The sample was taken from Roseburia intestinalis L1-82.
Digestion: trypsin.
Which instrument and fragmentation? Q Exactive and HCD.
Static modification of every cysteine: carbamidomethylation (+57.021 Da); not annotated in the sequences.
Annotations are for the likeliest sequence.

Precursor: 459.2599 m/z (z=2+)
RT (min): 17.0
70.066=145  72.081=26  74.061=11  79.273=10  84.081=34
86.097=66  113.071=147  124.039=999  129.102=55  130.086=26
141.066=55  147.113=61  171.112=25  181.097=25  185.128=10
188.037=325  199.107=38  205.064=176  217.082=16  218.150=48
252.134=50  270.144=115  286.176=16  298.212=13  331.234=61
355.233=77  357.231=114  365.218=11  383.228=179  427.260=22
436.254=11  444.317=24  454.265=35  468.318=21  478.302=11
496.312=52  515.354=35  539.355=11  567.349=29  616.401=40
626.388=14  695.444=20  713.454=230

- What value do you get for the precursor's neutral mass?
  Computed: 916.505 Da. Method: (m/z − 1.00728) × 2.

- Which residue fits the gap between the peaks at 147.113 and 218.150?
  With a residue mass of 71.037, alanine (A) matches the gap of 71.037.

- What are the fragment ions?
  147.113: y1+ +K; 218.150: y2+ +A; 331.234: y3+ +I; 444.317: y4+ +I; 515.354: y5+ +A; 616.401: y6+ +T; 713.454: y7+ +P; 357.231: y7++; 205.064: b2+ +GM[Oxidation]; 129.102: y1-H2O+; 130.086: y1-NH3+; 695.444: y7-H2O+; 141.066: b2-CH4SO+; 427.260: parent-CH4SO++; 252.134: int(PTA-H2O); 270.144: int(PTA); 286.176: int(TAI); 298.212: int(AII); 383.228: int(PTAI); 496.312: int(PTAII); 567.349: int(PTAIIA); 70.066: imm P; 74.061: imm T; 84.081: imm K-NH3; 86.097: imm L/I

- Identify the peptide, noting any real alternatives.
  GM[Oxidation]PTAIIAK
ID confidence: high, 99%